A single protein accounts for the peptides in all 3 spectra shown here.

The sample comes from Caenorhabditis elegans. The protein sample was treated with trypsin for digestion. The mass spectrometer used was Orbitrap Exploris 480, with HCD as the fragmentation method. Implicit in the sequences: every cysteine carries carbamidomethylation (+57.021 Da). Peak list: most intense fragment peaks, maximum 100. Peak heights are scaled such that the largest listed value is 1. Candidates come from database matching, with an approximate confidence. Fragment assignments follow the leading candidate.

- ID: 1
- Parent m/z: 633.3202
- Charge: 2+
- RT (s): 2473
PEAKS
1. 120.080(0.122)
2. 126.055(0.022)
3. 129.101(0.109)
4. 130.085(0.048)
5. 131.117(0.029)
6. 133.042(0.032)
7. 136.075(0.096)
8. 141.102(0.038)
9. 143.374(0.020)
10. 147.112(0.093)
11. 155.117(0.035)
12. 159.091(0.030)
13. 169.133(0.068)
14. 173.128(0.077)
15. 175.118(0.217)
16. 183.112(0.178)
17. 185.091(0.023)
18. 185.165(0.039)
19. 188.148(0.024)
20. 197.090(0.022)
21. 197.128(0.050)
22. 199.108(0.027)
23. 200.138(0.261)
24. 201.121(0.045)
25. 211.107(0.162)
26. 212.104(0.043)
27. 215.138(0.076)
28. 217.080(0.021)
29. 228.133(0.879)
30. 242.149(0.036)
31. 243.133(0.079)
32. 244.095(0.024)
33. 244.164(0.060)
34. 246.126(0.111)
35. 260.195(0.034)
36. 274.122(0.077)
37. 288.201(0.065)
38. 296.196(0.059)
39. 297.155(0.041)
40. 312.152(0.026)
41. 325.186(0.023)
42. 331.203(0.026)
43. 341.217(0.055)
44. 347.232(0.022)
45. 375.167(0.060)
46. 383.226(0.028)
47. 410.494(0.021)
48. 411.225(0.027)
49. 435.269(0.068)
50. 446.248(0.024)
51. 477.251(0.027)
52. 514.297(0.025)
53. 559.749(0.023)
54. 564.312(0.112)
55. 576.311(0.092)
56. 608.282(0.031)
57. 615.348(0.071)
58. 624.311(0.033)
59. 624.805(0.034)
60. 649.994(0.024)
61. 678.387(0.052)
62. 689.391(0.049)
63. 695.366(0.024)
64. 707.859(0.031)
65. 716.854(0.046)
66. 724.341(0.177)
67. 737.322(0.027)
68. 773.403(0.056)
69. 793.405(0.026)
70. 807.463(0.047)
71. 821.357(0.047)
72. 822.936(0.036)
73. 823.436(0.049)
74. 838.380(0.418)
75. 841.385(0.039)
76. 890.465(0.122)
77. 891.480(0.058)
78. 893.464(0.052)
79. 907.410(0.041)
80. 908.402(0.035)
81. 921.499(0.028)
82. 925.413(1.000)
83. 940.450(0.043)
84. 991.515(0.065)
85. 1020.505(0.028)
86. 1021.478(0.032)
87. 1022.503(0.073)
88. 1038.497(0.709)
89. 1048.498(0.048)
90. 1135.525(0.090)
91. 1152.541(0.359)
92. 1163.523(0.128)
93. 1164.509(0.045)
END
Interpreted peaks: 175.118 = y1 | 288.201 = y2 | 435.269 = y3 | 564.312 = y4 | 724.341 = y5 | 838.380 = y6 | 925.413 = y7 | 1038.497 = y8 | 1152.541 = y9 | 228.133 = b2 | 341.217 = b3 | 821.357 = y6-NH3 | 907.410 = y7-H2O | 1021.478 = y8-NH3 | 1135.525 = y9-NH3 | 211.107 = b2-NH3 | 411.225 = b4-NH3 | 200.138 = a2 | 624.311 = prec-H2O^2 | 624.805 = prec-NH3^2 | 173.128 = LS-CO internal | 183.112 = LS-H2O internal | 201.121 = LS internal | 120.080 = imm F | 133.042 = imm C(cam)
Assignment: INLSNCEFLR (very high)

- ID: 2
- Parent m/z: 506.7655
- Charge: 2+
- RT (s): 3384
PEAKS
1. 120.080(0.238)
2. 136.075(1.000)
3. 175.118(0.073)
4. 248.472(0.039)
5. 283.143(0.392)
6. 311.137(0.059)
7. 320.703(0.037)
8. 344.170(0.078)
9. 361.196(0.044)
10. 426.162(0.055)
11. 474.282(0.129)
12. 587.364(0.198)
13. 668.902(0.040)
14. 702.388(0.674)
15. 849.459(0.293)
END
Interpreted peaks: 175.118 = y1 | 361.196 = y2 | 474.282 = y3 | 587.364 = y4 | 702.388 = y5 | 849.459 = y6 | 311.137 = b2 | 426.162 = b3 | 344.170 = y2-NH3 | 283.143 = a2 | 120.080 = imm F | 136.075 = imm Y
Assignment: YFDLLWR (very high)

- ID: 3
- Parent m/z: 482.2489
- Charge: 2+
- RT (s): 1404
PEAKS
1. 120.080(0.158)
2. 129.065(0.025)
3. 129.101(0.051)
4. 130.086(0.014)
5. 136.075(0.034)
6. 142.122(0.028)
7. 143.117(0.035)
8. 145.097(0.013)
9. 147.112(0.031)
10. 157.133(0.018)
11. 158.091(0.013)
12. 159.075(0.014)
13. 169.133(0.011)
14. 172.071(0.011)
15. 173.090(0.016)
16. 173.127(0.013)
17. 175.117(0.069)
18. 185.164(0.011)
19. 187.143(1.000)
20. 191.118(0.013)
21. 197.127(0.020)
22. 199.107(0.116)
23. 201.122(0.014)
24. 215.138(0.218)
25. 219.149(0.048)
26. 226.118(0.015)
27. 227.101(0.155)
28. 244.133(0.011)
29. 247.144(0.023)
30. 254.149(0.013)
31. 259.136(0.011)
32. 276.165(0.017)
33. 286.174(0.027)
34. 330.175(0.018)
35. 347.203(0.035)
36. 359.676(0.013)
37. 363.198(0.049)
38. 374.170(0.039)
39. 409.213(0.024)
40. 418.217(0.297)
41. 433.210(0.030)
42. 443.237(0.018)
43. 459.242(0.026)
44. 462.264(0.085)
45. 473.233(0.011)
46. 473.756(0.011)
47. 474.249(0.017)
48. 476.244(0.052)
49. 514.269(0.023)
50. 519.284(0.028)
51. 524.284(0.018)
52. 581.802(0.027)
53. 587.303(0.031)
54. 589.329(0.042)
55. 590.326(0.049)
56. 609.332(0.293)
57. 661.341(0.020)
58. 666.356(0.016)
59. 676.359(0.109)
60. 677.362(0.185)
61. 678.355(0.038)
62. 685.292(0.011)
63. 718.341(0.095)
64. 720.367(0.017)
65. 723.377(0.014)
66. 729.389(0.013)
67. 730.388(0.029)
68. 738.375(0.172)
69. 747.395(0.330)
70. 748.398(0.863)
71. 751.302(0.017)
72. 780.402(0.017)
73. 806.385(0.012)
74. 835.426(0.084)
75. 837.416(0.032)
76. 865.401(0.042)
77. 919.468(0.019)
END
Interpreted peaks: 175.117 = y1 | 276.165 = y2 | 363.198 = y3 | 462.264 = y4 | 609.332 = y5 | 738.375 = y6 | 835.426 = y7 | 418.217 = y7^2 | 129.065 = b2 | 226.118 = b3 | 158.091 = y1-NH3 | 259.136 = y2-NH3 | 720.367 = y6-H2O | 409.213 = y7-H2O^2 | 374.170 = PEF internal | 120.080 = imm F
Assignment: GAPEFVSTR (very high)

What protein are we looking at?
Nucleoporin_N domain-containing protein (npp-8, Q95Y15).

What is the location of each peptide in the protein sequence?
GAPEFVSTR (57-65), YFDLLWR (1018-1024), INLSNCEFLR (1237-1246).

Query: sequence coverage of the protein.
The sequence coverage is 26 of 1340 residues, equal to 2%.